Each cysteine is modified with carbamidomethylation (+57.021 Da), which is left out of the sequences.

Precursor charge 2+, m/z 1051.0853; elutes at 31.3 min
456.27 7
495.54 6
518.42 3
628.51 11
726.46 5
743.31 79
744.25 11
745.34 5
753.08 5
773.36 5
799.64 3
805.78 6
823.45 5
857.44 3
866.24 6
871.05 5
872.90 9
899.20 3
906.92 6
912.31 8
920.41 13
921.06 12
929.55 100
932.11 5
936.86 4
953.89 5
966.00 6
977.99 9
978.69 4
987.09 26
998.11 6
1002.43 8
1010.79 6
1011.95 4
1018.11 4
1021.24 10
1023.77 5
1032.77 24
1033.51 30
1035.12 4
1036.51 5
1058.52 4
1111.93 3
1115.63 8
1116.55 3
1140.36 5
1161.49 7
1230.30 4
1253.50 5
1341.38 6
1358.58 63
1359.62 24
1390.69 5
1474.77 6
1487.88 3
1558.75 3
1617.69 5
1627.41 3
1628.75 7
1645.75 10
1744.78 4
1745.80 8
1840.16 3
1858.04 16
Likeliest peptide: KIETRDGKLVSESSDVLPK, 98%
Theoretical neutral mass: 2100.1426 Da
Mass error: +6.4 ppm
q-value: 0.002
Protein's organism: Homo sapiens
Observed mass: 2100.156 Da
Order taken from the database: I2-R5, G7-D15, P18-K19
Explained peaks: b(17)^2 at 929.55; b(6) at 743.31; y(13) at 1358.58; y(18)^2 at 987.09; y(13)+i at 1359.62; b(17) at 1858.04; b(17)-H2O^2 at 920.41; b(6)+i at 744.25; b(5) at 628.51; b(15) at 1645.75; b(18)^2 or y(18)-H2O^2 at 977.99; b(16)^2 at 872.90; b(15)-NH3 at 1628.75; y(4) at 456.27; b(6)-NH3 at 726.46; a(15) at 1617.69; b(16) at 1744.78

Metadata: The sample originates from Homo sapiens. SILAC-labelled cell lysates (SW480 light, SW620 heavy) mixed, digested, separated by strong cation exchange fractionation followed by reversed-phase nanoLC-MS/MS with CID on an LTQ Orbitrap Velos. Sample conditions: material: cultured cells; health: colorectal cancer; mixed cell lines: SW480 (non-metastatic) and SW620 (metastatic). The protease here was trypsin. The spectra were recorded on LTQ Orbitrap Velos. MS2 resolution: low (0.5 m/z tolerance).